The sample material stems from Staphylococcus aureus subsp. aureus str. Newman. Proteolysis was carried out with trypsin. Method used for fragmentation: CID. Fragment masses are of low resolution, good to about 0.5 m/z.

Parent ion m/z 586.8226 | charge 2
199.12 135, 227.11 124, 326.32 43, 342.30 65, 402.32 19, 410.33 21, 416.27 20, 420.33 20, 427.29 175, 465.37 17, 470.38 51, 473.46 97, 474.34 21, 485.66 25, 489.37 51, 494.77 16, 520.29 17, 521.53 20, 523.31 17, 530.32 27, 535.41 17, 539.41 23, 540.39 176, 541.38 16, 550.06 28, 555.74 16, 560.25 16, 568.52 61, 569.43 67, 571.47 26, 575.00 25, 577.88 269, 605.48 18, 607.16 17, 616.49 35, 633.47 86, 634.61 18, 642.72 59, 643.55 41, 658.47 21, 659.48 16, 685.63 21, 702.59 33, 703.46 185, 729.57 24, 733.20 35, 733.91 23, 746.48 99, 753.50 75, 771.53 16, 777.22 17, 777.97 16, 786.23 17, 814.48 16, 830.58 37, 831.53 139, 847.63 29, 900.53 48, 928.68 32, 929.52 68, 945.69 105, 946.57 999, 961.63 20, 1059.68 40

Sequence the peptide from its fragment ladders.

The precursor ion at m/z 586.8226 carries charge 2+, so its neutral mass is 1171.631 Da.

Starting from water plus a proton (19.018), the y series reads from the C-terminus:
y ion 326.32: +307.30 = a gap consistent with C(+57.02) + F, or C(+57.02) + M(+15.99)
y ion 427.29: +100.97 = T
y ion 540.39: +113.10 = L/I
y ion 703.46: +163.07 = Y
y ion 831.53: +128.07 = K/Q
y ion 946.57: +115.04 = D
y ion 1059.68: +113.11 = L/I
From the last y ion to the intact peptide (MH+): 112.96 = L/I

Start at 1.007 (a proton) and follow the b series from the N-terminus:
b2 227.11: +226.10 = a gap consistent with E + P, or L/I + L/I
b3 342.30: +115.19 = D
b4 470.38: +128.08 = K/Q
b5 633.47: +163.09 = Y
b6 746.48: +113.01 = L/I
b7 847.63: +101.15 = T
b8 961.63: +114.00 = N
Difference between MH+ less water and the last b ion: 193.00 = a gap of unknown composition

Combined: LLD(K/Q)YLTN<gap 193.00>. These steps give only the mass of each gap. Leu and Ile weigh the same, so both are written L.

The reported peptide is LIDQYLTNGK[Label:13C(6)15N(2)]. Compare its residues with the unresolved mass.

The gap of 193.00 is GK[Label:13C(6)15N(2)], calculated 193.131.
Total: 1171.633 Da calculated, 1171.631 Da from the precursor.

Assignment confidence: 99%
Matched peaks: y(3) at 326.32, y(4) at 427.29, y(5) at 540.39, y(6) at 703.46, y(7) at 831.53, y(7)^2 at 416.27, y(8) at 946.57, y(9) at 1059.68, y(9)^2 at 530.32, b(2) at 227.11, b(3) at 342.30, b(4) at 470.38, b(5) at 633.47, b(6) at 746.48, b(7) at 847.63, b(8) at 961.63, y(4)-NH3 at 410.33, y(8)-NH3 at 929.52, b(5)-NH3 at 616.49, b(6)-NH3 at 729.57, b(7)-NH3 at 830.58, a(2) at 199.12, precursor-H2O^2 at 577.88, y(5) isotope at 541.38, b(5) isotope at 634.61